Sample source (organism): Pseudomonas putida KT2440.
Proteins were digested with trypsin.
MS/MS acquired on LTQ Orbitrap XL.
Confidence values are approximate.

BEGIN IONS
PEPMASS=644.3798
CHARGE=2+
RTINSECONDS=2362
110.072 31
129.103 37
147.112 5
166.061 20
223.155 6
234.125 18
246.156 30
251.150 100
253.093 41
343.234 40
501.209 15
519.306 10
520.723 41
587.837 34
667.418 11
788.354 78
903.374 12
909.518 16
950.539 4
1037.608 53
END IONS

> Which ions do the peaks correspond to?
b2	251.150
y9	1037.608
y3	343.234
y1-H2O	129.103
y10 2+	587.837
imm. H	110.072
y8	909.518
y6	667.418
y9 2+	519.306
a2	223.155
y1	147.112

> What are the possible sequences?
LHKQNPNLPVK
Assignment confidence: 0.98
Also possible: nothing close

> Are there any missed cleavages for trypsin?
Total missed: 1 (after K3).

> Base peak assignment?
The peak at m/z 251.150 comes from b2, that is, the first 2 residues (LH), charge 1+.

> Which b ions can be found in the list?
b2.